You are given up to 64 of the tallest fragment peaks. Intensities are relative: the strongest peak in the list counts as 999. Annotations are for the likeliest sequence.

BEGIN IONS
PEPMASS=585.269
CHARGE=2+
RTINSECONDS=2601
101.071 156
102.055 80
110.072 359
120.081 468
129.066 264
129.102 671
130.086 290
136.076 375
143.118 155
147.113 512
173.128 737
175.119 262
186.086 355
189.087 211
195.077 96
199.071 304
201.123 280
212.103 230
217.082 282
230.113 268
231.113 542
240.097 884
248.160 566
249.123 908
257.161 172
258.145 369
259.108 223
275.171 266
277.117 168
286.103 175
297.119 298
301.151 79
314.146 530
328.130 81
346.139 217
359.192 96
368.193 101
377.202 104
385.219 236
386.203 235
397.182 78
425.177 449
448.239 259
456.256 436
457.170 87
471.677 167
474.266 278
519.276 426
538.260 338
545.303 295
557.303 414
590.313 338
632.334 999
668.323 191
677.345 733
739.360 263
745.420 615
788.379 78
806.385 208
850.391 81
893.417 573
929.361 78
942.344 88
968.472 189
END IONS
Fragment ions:
y1 +K	147.113
y2 +T	248.160
y3 +E	377.202
y4 +A	448.239
y5 +A	519.276
y6 +A	590.313
y7 +S	677.345
y8 +E	806.385
y9 +S	893.417
b2 +EF	277.117
y1-H2O	129.102
y1-NH3	130.086
y3-H2O	359.192
y8-H2O	788.379
b2-H2O	259.108
b3-H2O	346.139
a1	102.055
a2	249.123
int(SAA-H2O)	212.103
int(SAA)	230.113
int(SAAA)	301.151
F immonium	120.081
Assignment: EFSESAAAETK
Probability: 99%
Alternatives: none in contention
PTMs: none
Chemical formula: C49H76N12O21
Matched intensity: 37%
Bond coverage: 9 of 10
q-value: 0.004
Neutral mass: 1168.523 Da
Residues the ladder does not order: E1-F2

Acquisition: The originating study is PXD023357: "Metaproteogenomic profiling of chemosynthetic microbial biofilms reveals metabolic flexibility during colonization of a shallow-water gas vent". Metaproteogenomic study of filamentous chemosynthetic microbial biofilms at a shallow-water CO2/H2S gas vent, comparing a young biofilm (grown 4 days on glass slides) with an established filament community on rocks. One sample of each stage was analysed by label-free metaproteomics, with metagenomes used for protein identification. Recorded for this sample: organism: microbial mat metagenome (Epsilon- and Gammaproteobacteria); material: filamentous microbial biofilm; setting: shallow-water marine gas vent, about 3 m depth; extract: total protein, Laemmli buffer and urea, in-gel trypsin digest; method: label-free nanoLC-MS/MS, C18, Q Exactive HF, data-dependent acquisition. Digest: trypsin.